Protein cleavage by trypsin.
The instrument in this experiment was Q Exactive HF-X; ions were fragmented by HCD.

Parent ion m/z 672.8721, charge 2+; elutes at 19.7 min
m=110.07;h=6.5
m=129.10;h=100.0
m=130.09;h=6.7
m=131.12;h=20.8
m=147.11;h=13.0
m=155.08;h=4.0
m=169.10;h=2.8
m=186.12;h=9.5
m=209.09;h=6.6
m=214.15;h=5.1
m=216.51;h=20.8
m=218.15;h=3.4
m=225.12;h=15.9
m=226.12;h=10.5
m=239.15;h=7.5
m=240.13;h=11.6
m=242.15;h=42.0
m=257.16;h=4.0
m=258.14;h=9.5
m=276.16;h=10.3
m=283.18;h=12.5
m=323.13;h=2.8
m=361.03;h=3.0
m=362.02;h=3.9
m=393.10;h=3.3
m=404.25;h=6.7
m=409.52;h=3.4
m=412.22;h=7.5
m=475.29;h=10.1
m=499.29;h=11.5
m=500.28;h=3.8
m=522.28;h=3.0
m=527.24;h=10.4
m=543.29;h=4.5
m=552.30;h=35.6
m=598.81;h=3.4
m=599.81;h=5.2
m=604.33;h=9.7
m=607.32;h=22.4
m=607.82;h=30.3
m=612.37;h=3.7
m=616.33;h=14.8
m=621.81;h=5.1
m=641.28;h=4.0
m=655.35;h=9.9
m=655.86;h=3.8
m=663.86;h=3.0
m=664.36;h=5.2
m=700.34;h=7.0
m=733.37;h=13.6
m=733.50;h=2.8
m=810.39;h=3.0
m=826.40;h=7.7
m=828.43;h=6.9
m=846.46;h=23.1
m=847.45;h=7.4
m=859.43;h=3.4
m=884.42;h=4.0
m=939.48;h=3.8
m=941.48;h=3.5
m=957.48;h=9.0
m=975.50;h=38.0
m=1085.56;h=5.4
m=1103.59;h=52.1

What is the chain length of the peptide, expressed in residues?
A total of 11 residues.

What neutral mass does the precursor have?
1343.730 Da, i.e. (m/z − 1.00728) × 2.

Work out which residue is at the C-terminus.
That is lysine (K).

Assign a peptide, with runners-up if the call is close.
IQKELEEAKEK, near certain, 99%

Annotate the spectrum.
129.10 is y(1)-H2O, 130.09 is y(1)-NH3, 147.11 is y(1), 214.15 is a(2), 225.12 is b(2)-NH3, 242.15 is b(2), 257.16 is internal QK, 258.14 is y(2)-H2O, 276.16 is y(2), 404.25 is y(3), 475.29 is y(4), 499.29 is b(4), 543.29 is y(9)-H2O++, 552.30 is y(9)++, 599.81 is b(10)++, 604.33 is y(5), 607.32 is y(10)-H2O++, 607.82 is y(10)-NH3++, 612.37 is b(5), 616.33 is y(10)++, 663.86 is p-H2O++, 664.36 is p-NH3++, 733.37 is y(6), 846.46 is y(7), 941.48 is b(8), 957.48 is y(8)-H2O, 975.50 is y(8), 1103.59 is y(9)